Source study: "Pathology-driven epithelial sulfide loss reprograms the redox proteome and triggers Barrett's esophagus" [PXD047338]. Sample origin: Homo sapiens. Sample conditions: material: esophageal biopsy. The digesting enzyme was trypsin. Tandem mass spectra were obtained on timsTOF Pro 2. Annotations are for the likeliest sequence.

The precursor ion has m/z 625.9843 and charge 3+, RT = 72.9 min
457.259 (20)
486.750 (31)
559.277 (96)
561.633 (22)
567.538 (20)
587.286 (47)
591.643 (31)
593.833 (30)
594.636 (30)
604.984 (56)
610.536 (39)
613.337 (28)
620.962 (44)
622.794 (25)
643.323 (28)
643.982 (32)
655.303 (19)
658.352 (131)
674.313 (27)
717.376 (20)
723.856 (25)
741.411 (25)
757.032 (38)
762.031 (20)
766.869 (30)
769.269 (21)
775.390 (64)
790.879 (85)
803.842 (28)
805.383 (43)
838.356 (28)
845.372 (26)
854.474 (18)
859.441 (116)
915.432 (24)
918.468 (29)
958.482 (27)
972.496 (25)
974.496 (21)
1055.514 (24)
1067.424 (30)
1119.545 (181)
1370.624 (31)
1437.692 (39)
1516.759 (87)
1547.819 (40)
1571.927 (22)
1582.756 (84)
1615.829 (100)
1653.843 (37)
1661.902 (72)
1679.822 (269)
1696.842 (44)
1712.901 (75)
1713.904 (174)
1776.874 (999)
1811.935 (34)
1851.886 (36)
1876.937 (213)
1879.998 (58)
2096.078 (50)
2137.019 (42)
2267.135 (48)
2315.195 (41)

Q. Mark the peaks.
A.
m/z 559.277: y5
m/z 658.352: y6 +V
m/z 805.383: y7 +M(ox)
m/z 918.468: y8 +L
m/z 790.879: y13++
m/z 1679.822: y14 +V
m/z 1776.874: y15 +P
m/z 958.482: b8
m/z 723.856: b12++
m/z 854.474: y8-CH4SO
m/z 1516.759: y13-CH4SO
m/z 1615.829: y14-CH4SO

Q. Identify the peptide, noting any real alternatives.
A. VPVFRPM(ox)DLM(ox)VEASPR
Chance of being right: 0.99
Next best: -

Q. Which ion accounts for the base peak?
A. The peak at m/z 1776.874 belongs to y15, i.e. the last 15 residues (PVFRPMDLMVEASPR), charge 1+.